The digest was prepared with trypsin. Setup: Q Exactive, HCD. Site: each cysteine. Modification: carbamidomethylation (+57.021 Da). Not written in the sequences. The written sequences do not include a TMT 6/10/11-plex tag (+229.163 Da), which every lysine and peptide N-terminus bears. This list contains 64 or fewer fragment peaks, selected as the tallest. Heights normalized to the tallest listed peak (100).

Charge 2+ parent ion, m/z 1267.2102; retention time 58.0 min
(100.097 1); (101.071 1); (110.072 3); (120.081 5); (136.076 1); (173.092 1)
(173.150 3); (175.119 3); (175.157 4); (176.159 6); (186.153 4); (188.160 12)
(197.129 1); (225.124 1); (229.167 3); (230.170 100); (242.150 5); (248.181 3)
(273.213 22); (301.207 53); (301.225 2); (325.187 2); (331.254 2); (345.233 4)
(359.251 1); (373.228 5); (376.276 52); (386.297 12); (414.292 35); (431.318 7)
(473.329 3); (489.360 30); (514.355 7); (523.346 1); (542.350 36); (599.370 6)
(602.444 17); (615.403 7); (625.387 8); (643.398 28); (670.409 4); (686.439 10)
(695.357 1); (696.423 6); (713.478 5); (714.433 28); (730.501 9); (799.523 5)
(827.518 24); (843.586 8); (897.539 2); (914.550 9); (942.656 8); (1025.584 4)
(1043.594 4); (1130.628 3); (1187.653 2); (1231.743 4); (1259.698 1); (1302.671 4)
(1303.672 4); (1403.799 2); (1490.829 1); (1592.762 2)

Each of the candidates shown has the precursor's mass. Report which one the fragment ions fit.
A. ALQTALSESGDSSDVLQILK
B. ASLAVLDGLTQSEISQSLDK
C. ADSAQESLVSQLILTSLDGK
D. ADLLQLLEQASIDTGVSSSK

A

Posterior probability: 0.99
Interpreted peaks: 101.071 (Q immonium) | 173.092 (internal TA) | 230.170 (intact tag) | 242.150 (internal LQ) | 273.213 (a1) | 301.207 (b1) | 359.251 (y1-NH3) | 376.276 (y1) | 386.297 (a2) | 414.292 (b2) | 489.360 (y2) | 514.355 (a3) | 542.350 (b3) | 602.444 (y3) | 615.403 (a4) | 625.387 (b4-H2O) | 643.398 (b4) | 686.439 (a5) | 696.423 (b5-H2O) | 713.478 (y4-NH3) | 714.433 (b5) | 730.501 (y4) | 799.523 (a6) | 827.518 (b6) | 843.586 (y5) | 914.550 (b7) | 942.656 (y6) | 1025.584 (b8-H2O) | 1043.594 (b8) | 1130.628 (b9) | 1187.653 (b10) | 1231.743 (y9) | 1302.671 (b11) | 1303.672 (b11+i) | 1403.799 (y11) | 1490.829 (y12)